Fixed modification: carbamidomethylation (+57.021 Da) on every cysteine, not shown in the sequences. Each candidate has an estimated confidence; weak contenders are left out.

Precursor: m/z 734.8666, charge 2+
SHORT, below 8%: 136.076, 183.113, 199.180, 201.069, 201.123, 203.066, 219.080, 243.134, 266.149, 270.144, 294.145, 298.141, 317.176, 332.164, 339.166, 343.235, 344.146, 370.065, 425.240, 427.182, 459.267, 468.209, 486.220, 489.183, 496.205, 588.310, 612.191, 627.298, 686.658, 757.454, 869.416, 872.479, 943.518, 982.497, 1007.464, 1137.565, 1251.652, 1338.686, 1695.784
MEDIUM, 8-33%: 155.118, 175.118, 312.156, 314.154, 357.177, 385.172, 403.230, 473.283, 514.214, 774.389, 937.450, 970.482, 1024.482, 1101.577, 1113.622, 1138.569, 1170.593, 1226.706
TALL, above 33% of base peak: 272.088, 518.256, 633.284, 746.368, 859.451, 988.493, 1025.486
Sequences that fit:
1. MSLISYWENAVR [0.90]
Modifications: none; Bond coverage: 8 of 11; Measured neutral mass: 1467.719 Da; Order taken from the database: M1-S2, N9-V11
Labelled peaks: imm. Y at 136.076, y1 at 175.118, b2-H2O at 201.069, b2 at 219.080, b3-H2O at 314.154, b3 at 332.164, y4 at 459.267, y5 at 588.310, y6 at 774.389, y7 at 937.450, y8-NH3 at 1007.464, y8 at 1024.482, y9 at 1137.565

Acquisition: Conditions of this sample: organism: Cuerna striata; material: spermatostyles (pooled from several males); extract: SDS-PAGE gel slice, in-gel tryptic digest; fraction: gel slice 2. The digesting enzyme was trypsin. Source instrument: Orbitrap Fusion Lumos.